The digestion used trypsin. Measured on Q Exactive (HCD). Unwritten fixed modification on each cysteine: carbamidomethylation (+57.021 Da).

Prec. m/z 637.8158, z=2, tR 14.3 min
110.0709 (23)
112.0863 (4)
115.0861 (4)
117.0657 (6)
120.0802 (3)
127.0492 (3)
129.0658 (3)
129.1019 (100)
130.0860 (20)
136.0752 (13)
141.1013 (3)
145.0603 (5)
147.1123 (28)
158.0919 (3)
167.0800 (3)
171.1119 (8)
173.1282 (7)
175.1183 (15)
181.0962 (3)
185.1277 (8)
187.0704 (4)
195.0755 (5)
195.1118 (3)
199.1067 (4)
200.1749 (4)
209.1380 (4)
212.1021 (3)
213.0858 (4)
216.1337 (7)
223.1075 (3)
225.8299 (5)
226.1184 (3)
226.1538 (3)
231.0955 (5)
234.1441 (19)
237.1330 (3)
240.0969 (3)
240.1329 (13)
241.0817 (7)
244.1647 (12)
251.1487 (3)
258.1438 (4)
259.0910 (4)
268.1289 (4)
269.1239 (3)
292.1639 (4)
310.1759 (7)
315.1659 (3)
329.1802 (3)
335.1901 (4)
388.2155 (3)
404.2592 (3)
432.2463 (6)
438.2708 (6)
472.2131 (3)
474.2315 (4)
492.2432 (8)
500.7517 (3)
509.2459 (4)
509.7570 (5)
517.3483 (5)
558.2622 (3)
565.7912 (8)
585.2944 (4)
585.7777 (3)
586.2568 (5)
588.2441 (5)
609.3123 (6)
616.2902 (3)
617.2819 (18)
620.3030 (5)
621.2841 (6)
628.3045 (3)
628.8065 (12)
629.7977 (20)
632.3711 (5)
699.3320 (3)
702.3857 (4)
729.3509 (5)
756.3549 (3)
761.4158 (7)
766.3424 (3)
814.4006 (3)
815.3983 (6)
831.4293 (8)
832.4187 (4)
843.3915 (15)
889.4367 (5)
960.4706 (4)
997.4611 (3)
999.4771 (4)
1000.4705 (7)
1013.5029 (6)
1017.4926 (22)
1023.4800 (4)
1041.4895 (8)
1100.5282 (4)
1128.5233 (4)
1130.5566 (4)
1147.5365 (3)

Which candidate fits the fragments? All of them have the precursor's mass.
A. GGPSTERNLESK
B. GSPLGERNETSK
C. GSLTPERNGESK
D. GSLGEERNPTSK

Candidate D: GSLGEERNPTSK.

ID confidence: 99%
Ions assigned: [(147.1123, "y1"), (234.1441, "y2"), (335.1901, "y3"), (432.2463, "y4"), (702.3857, "y6"), (831.4293, "y7"), (960.4706, "y8"), (1017.4926, "y9"), (509.2459, "y9²⁺"), (565.7912, "y10²⁺"), (609.3123, "y11²⁺"), (145.0603, "b2"), (258.1438, "b3"), (315.1659, "b4"), (729.3509, "b7"), (843.3915, "b8"), (1041.4895, "b10"), (1128.5233, "b11"), (129.1019, "y1-H2O"), (130.0860, "y1-NH3"), (216.1337, "y2-H2O"), (814.4006, "y7-NH3"), (999.4771, "y9-H2O"), (1000.4705, "y9-NH3"), (127.0492, "b2-H2O"), (240.1329, "b3-H2O"), (1023.4800, "b10-H2O"), (117.0657, "a2"), (815.3983, "a8"), (1013.5029, "a10"), (1100.5282, "a11"), (628.8065, "prec-H2O²⁺"), (472.2131, "int. GEER"), (112.0863, "R-NH3 immonium")]